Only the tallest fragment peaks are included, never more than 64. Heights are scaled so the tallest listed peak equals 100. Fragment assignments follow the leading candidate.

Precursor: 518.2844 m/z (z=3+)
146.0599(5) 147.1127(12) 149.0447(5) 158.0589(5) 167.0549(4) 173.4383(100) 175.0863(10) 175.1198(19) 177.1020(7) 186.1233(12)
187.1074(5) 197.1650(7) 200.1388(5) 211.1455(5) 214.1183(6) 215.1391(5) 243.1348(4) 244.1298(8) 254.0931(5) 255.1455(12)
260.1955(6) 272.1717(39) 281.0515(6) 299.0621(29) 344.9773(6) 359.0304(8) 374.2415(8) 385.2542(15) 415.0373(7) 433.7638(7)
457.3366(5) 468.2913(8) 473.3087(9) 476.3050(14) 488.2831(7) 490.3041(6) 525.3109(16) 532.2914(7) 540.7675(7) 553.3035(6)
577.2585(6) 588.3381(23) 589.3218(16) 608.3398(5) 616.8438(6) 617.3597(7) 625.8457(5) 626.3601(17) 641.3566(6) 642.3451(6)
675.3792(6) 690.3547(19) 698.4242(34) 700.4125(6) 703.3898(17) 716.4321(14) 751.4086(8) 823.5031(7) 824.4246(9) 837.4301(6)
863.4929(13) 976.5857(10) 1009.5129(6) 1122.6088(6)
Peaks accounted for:
y1 +K 147.1127
y2 +L 260.1955
y3 +N 374.2415
y4 +V 473.3087
y5 +D 588.3381
y6 +K 716.4321
y7 +F 863.4929
y8 +L 976.5857
y10^2 +KE 617.3597
y12^2 +GD 703.3898
b5 577.2585
b6 +L 690.3547
b7 +F 837.4301
b9^2 +KD 540.7675
y6-18 698.4242
a2 177.1020
Leading candidate: FGDKELFKDVNLK (confidence 0.99)
Chemical formula: C72H113N17O21 | Monoisotopic mass: 1551.8297 Da | Mass error: +1.1 ppm | Protein's organism: Clostridioides difficile

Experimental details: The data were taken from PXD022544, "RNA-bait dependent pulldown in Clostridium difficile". Sample: Clostridioides difficile 630. RNA-binding proteins of Clostridium difficile strain 630 were captured from cell lysate with biotinylated bait RNAs on streptavidin beads and identified by mass spectrometry. Bait RNAs coupled to adaptor-biotin streptavidin Dynabeads M-270; lysate applied, washed, eluted with LDS sample buffer; LC-MS/MS on Orbitrap Fusion. The sample: strain: 630; material: cell lysate; extract: RNA-bait pull-down eluate (streptavidin beads). The peptides come from proteins digested with trypsin. Acquisition details: instrument Orbitrap Fusion, fragmentation HCD.